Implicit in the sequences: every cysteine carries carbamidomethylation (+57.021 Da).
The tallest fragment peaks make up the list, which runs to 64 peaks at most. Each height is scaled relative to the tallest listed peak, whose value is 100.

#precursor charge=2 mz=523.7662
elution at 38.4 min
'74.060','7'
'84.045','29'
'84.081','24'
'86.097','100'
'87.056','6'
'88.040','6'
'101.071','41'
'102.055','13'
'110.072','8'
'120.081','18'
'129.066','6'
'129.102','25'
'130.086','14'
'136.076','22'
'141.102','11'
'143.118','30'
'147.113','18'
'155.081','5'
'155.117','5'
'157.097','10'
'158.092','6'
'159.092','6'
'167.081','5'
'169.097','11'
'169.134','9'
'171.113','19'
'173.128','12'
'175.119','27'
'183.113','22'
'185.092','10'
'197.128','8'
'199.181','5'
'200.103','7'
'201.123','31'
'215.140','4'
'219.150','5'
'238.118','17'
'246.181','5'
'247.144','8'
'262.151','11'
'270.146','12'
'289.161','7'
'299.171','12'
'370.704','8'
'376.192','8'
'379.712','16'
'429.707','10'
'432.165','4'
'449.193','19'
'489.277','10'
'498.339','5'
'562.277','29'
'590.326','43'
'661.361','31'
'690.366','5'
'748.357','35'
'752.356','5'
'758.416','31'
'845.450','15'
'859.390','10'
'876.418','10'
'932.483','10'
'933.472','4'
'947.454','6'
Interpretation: VAQWLCNR, 99%
Error: +4.9 ppm
Cleavages seen: 7 of 7
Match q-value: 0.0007
Protein: Unconventional myosin-Vc (MYO5C, Q9NQX4)
Taxon: Homo sapiens
Order not shown by the fragments: none
Fragment assignments: immonium Q-NH3 84.05, immonium L/I 86.10, immonium N 87.06, immonium Q 101.07, a2 143.12, y1-NH3 158.09, immonium W 159.09, b2 171.11, y1 175.12, y2 289.16, b3 299.17, y3-NH3 432.17, y3 449.19, y4 562.28, y5 748.36, y6-NH3 859.39, y6 876.42, y7 947.45
Likely also present: LSSPATLNSR/2 at m/z 523.29, with b2 201.12, y2 262.15, y3 376.19, y4 489.28, y5 590.33, y6 661.36, y7 758.42, y8 845.45, y9 932.48

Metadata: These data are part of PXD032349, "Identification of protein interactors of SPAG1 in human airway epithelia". Species sampled: Homo sapiens. Peptides were produced with trypsin as the protease. Instrument: Q Exactive HF, HCD.